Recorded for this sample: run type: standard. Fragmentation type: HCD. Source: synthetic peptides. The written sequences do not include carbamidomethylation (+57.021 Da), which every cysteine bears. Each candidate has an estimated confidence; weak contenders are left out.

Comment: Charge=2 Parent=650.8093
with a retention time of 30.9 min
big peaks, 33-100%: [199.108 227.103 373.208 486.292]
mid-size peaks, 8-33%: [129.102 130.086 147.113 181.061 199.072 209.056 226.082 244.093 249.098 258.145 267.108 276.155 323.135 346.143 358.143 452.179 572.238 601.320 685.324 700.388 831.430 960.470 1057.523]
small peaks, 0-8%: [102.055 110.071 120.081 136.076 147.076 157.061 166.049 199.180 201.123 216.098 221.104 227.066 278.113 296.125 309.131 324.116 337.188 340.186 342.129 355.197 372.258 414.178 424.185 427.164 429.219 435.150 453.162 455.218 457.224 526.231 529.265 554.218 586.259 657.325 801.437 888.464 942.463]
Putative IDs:
1. ENPEMVDLPEK | 0.99
Modified residues: none; Elemental formula: C55H89N13O21S; Error: +1.8 ppm; Explained intensity: 76%; Bond coverage: 9 of 10; Measured neutral mass: 1299.604 Da; Residues the ladder does not order: E1-N2
Peak annotations: 147.113: y1, 276.155: y2, 373.208: y3, 486.292: y4, 601.320: y5, 700.388: y6, 831.430: y7, 960.470: y8, 1057.523: y9, 529.265: y9++, 244.093: b2, 129.102: y1-H2O, 130.086: y1-NH3, 258.145: y2-H2O, 355.197: y3-H2O, 942.463: y8-H2O, 226.082: b2-H2O, 227.066: b2-NH3, 323.135: b3-H2O, 324.116: b3-NH3, 452.179: b4-H2O, 453.162: b4-NH3, 102.055: a1, 216.098: a2, 199.108: internal PE-CO, 227.103: internal PE, 340.186: internal LPE, 346.143: internal MVD, 358.143: internal PEM, 572.238: internal PEMVD, 685.324: internal PEMVDL